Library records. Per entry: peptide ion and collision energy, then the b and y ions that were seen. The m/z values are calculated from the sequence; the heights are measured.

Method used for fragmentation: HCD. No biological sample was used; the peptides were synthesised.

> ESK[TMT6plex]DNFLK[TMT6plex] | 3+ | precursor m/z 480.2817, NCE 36
345.187(1) <b4++>;376.276(100) <y1+>;489.360(65) <y2+>;574.340(5) <b3+>;611.882(4) <y6++>
636.428(15) <y3+>;655.398(2) <y7++>;689.367(10) <b4+>;803.410(9) <b5+>

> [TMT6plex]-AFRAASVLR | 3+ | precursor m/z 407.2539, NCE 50
175.119(100) <y1+>;288.203(14) <y2+>;301.207(80) <b1+>;302.692(21) <b3++>;308.692(1) <y6++>
338.211(4) <b4++>;373.729(3) <b5++>;387.271(5) <y3+>;417.245(3) <b6++>;448.276(29) <b2+>
474.303(13) <y4+>;545.341(9) <y5+>;616.378(14) <y6+>

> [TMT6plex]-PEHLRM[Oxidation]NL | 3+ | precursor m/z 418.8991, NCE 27
132.102(20) <y1+>;246.145(3) <y2+>;297.166(67) <b3++>;353.708(7) <b4++>;400.216(12) <y6++>
431.758(16) <b5++>;456.266(97) <b2+>;505.276(12) <b6++>;549.281(29) <y4+>;562.298(100) <b7++>
593.324(33) <b3+>;662.365(37) <y5+>;799.424(3) <y6+>

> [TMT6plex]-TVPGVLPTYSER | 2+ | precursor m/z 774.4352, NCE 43
175.119(33) <y1+>;304.162(4) <y2+>;331.218(100) <b1+>;391.194(4) <y3+>;430.286(39) <b2+>
554.257(4) <y4+>;584.361(16) <b4+>;655.305(1) <y5+>;683.429(17) <b5+>;752.357(13) <y6+>
796.513(8) <b6+>;865.441(4) <y7+>;964.510(1) <y8+>;1021.531(3) <y9+>;1118.584(22) <y10+>
1217.652(3) <y11+>